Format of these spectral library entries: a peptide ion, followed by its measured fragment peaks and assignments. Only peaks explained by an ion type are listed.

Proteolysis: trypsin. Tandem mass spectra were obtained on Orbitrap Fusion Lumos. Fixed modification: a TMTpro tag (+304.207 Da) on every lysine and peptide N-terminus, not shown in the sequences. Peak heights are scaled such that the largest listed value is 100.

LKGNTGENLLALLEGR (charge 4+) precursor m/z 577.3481
157.1335|3 (internal LA-CO);
175.1186|3 (y1);
185.1283|4 (internal LA);
215.1139|3 (y2-NH3);
227.1749|2 (internal LL);
232.1401|14 (y2);
243.1334|2 (internal LE);
298.2118|4 (internal LLA);
301.1143|2 (internal GEN);
344.1555|3 (y3-NH3);
361.1827|11 (y3);
418.2991|5 (b1);
425.8040|13 (b2^2+);
454.3148|6 (b3^2+);
457.2386|2 (y4-NH3);
474.2664|25 (y4);
511.3361|21 (b4^2+);
561.8600|18 (b5^2+);
587.3505|29 (y5);
590.3708|23 (b6^2+);
654.8922|48 (b7^2+);
658.3875|64 (y6);
703.4030|5 (b8-NH3^2+);
711.9136|100 (b8^2+);
768.4556|25 (b9^2+);
771.4714|34 (y7);
816.4866|1 (b10-NH3^2+);
816.9852|1 (b10-NH3^2+ isotope);
824.9983|4 (b10^2+);
860.5178|4 (b11^2+);
884.5551|3 (y8);
998.5987|2 (y9);
1267.6986|3 (y12-H2O)
P(correct): 0.99

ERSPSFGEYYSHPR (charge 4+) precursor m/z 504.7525
110.0711|19 (imm H);
120.0805|9 (imm F);
136.0754|83 (imm Y);
175.1186|14 (y1);
205.1180|4 (y3^2+);
225.0977|7 (internal SH);
248.6349|4 (y4^2+);
255.1448|13 (y2-NH3);
272.1713|41 (y2);
295.6817|3 (b2^2+);
305.2144|2 (tag ion);
330.1664|3 (y5^2+);
339.1982|3 (b3^2+);
370.1508|2 (internal YSH-H2O);
388.1617|3 (internal YSH);
392.2046|2 (y3-NH3);
409.2297|19 (y3);
431.2408|16 (b5^2+);
478.2524|5 (y4-H2O);
496.2617|59 (y4);
533.2852|34 (b7^2+);
597.8065|100 (b8^2+);
641.3137|3 (y5-H2O);
642.3020|2 (y5-NH3);
659.3243|34 (y5);
679.3379|29 (b9^2+);
760.8690|6 (b10^2+);
795.3759|3 (b11-H2O^2+);
804.3840|4 (b11^2+);
822.3872|10 (y6);
844.4493|2 (b5-NH3);
951.4299|2 (y7);
1008.4514|5 (y8);
1065.5679|2 (b7);
1166.6108|2 (a8);
1167.6177|2 (a8 isotope);
1194.6121|7 (b8)
P(correct): 0.99

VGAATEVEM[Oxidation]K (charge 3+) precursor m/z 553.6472
201.1232|10 (internal EV-CO);
213.0871|10 (internal TE-H2O);
229.1178|10 (internal EV);
231.0979|8 (internal TE);
267.6815|17 (y2-CH4SO^2+);
299.6822|7 (y2^2+);
305.2145|19 (tag ion);
355.1976|7 (y3-H2O^2+);
376.2886|12 (a1);
404.2832|27 (b1);
451.3205|94 (y1);
461.3053|27 (b2);
504.3467|9 (a3);
532.3414|66 (b3);
534.3572|40 (y2-CH4SO);
598.3555|45 (y2);
603.3789|86 (b4);
663.4012|44 (y3-CH4SO);
676.4312|4 (a5);
686.4153|44 (b5-H2O);
704.4257|43 (b5);
709.3873|13 (y3-H2O);
727.3986|33 (y3);
762.4653|14 (y4-CH4SO);
805.4741|12 (a6);
815.4597|15 (b6-H2O);
826.4672|7 (y4);
833.4692|100 (b6);
932.5359|9 (b7)
P(correct): 0.99